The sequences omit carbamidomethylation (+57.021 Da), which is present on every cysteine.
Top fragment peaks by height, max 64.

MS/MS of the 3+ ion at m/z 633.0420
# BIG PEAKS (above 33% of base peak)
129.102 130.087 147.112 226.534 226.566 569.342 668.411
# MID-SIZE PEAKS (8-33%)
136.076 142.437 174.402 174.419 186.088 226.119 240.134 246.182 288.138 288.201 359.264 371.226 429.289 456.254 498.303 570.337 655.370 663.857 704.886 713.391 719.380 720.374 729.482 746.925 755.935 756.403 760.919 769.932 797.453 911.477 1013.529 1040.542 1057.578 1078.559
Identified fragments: y1 +K = 147.112; y2 +V = 246.182; y3 +I = 359.264; y7 = 729.482; y8 2+ +K = 429.289; b4 = 456.254; b5 +L = 569.342; b6 +V = 668.411; b7 +E = 797.453; b9 +NE = 1040.542; b12 2+ +KGT = 663.857; b13 2+ +V = 713.391; b14 2+ +I = 769.932; y1-H2O = 129.102; y1-NH3 = 130.087; b13-NH3 2+ = 704.886; b14-H2O 2+ = 760.919
Sequences that fit:
1) RAIDLVENEKGTVIIVK	99%
Elemental formula: C84H149N23O26
Error: -0.1 ppm
Intensity explained: 49%

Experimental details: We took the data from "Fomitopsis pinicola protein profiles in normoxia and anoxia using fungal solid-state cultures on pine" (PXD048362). Sample source (organism): Fomitopsis pinicola. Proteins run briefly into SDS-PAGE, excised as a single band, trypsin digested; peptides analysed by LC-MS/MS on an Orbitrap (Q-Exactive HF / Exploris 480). Digest: trypsin. Spectrometer: Orbitrap Exploris 480.